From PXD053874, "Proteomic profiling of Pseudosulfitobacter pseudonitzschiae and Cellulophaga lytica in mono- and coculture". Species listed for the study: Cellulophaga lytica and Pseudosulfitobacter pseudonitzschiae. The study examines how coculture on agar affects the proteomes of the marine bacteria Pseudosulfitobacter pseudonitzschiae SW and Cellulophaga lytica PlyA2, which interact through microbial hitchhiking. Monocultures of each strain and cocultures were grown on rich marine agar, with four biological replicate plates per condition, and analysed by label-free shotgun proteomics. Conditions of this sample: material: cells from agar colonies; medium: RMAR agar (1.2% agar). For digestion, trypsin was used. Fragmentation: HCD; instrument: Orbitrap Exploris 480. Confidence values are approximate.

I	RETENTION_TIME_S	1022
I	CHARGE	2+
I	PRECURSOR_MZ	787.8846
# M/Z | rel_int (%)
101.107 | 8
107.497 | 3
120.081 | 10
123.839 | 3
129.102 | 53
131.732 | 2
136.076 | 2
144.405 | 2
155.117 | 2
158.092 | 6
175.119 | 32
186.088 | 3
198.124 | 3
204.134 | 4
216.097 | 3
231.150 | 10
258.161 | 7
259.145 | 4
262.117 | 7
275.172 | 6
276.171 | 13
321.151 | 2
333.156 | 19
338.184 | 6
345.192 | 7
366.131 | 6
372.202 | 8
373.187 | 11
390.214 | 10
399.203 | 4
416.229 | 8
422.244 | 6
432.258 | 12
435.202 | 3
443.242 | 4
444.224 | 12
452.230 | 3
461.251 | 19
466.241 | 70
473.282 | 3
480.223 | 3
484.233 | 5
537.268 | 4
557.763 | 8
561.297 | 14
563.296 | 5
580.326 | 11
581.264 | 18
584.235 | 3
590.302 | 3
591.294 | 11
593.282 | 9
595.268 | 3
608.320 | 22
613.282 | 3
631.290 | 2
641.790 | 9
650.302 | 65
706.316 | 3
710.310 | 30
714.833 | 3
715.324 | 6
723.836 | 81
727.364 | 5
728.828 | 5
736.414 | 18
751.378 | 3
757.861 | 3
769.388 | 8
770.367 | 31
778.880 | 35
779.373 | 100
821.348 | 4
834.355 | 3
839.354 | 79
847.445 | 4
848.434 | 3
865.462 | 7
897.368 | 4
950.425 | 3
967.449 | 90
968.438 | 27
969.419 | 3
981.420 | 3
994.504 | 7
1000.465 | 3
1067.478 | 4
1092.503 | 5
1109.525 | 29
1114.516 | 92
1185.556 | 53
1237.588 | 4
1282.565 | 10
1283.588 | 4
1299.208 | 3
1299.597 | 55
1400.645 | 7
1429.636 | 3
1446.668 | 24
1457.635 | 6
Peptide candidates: {"KFNAFKEEDQYR": 0.99}
Elemental formula: C71H103N19O22
Calculated monoisotopic mass: 1573.7525 Da
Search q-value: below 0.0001
Protein: Secreted protein (Celly_2131, F0REX7)
Position in protein: 22-33
Taxon: Cellulophaga lytica
Ion assignments: 101.107 [a1], 120.081 [immonium F], 136.076 [immonium Y], 158.092 [y1-NH3], 175.119 [y1], 186.088 [int(NA)], 258.161 [b2-H2O], 259.145 [b2-NH3], 262.117 [int(FN)], 276.171 [b2], 333.156 [int(FNA)], 338.184 [y2], 372.202 [b3-H2O], 373.187 [b3-NH3], 390.214 [b3], 443.242 [b4-H2O], 444.224 [b4-NH3], 461.251 [b4], 466.241 [y3], 480.223 [int(FNAF)], 484.233 [y7++], 557.763 [y8++], 580.326 [a5], 581.264 [y4], 591.294 [b5-NH3], 593.282 [y9++], 608.320 [b5], 641.790 [y10-NH3++], 650.302 [y10++], 710.310 [y5], 714.833 [y11-H2O++], 715.324 [y11-NH3++], 723.836 [y11++], 736.414 [b6], 778.880 [prec-H2O++], 779.373 [prec-NH3++], 821.348 [y6-H2O], 839.354 [y6], 847.445 [b7-H2O], 848.434 [b7-NH3], 865.462 [b7], 950.425 [y7-NH3], 967.449 [y7], 994.504 [b8], 1092.503 [b9-NH3], 1109.525 [b9], 1114.516 [y8], 1185.556 [y9], 1237.588 [b10], 1282.565 [y10-NH3], 1299.597 [y10], 1400.645 [b11], 1429.636 [y11-NH3], 1446.668 [y11]